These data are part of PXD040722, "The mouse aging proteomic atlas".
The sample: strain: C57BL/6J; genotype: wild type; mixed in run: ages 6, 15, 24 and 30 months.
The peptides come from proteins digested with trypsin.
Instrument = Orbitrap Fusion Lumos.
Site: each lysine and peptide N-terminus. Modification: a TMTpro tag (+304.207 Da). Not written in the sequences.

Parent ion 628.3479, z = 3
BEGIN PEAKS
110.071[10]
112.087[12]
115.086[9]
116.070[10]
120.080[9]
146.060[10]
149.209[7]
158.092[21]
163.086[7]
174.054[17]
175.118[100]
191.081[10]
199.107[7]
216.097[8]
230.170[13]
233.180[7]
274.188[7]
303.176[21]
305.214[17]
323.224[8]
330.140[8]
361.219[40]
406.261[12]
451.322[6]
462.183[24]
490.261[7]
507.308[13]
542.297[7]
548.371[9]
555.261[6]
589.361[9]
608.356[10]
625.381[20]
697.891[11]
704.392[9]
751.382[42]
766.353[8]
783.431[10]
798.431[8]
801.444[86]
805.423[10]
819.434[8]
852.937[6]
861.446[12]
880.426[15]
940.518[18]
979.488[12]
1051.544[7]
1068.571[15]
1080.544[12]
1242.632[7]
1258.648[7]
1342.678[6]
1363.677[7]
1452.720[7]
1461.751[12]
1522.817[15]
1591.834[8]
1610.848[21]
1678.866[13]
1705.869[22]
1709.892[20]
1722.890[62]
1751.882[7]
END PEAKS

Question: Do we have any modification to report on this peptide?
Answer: Yes, the peptide is modified: oxidation to kynurenine on W4.

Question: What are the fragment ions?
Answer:
175.118	y1
274.188	y2
361.219	y3
490.261	y4
704.392	y6
801.444	y7
406.261	b1
507.308	b2
608.356	b3
798.431	b4
1522.817	b10
805.423	b11++
158.092	y1-NH3
783.431	y7-H2O
940.518	y8-NH3
1068.571	y9-NH3
1258.648	y10-NH3
1591.834	b11-H2O
199.107	internal-PT
112.087	imm. R-NH3
305.214	tag ion

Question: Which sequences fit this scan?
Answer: TTTW[+3.9949]QRPTLESVR
Estimated probability: 0.90

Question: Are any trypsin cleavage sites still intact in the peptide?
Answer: Zero.

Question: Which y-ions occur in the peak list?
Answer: y1, y2, y3, y4, y6 and y7.

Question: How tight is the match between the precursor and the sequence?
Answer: Compared with the calculated m/z (628.3484), the error amounts to -0.8 ppm.